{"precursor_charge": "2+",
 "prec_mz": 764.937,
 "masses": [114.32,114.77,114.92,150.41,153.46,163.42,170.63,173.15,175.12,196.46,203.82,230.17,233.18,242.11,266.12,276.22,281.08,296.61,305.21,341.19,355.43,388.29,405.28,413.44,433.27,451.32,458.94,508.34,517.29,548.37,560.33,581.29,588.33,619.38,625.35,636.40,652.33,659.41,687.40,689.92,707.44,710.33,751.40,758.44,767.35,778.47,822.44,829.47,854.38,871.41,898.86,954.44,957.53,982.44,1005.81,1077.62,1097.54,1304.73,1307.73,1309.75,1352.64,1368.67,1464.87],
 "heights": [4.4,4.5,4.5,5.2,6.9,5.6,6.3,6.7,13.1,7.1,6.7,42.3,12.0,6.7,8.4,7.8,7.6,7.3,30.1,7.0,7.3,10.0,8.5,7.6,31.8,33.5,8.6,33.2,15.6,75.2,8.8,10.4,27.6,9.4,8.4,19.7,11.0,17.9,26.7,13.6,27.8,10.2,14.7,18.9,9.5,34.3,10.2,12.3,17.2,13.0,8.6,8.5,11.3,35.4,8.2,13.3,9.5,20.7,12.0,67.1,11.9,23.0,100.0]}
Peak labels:
ion	m/z
y5	778.47
y1	451.32
y2	508.34
intact tag	305.21
y4	707.44
b3-64	588.33
b4-64	687.40
y3	636.40
b5-64	758.44
b2-64	517.29
b4	751.40
y8	1077.62
b6-64	829.47
b7-64	957.53
b3	652.33
b2	581.29
b5	822.44
y3-17	619.38
Best match: (+304.21)-M(+15.99)EAVAAQGK(+304.21) (secure)
Mods: a TMTpro tag on the N-terminus, oxidation on M1 and a TMTpro tag on K9 | Molecular formula: C53[13C]14H115N13[15N]4O20S | Theoretical neutral mass: 1527.8576 Da | Backbone bonds with an ion: 8 of 8 | Order taken from the database: none

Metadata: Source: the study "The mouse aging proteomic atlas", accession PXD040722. The origin of the sample is Mus musculus. Conditions of this sample: strain: C57BL/6J; genotype: wild type; mixed in run: ages 6, 15, 24 and 30 months. Proteolytic enzyme: trypsin. Instrument = Orbitrap Fusion Lumos.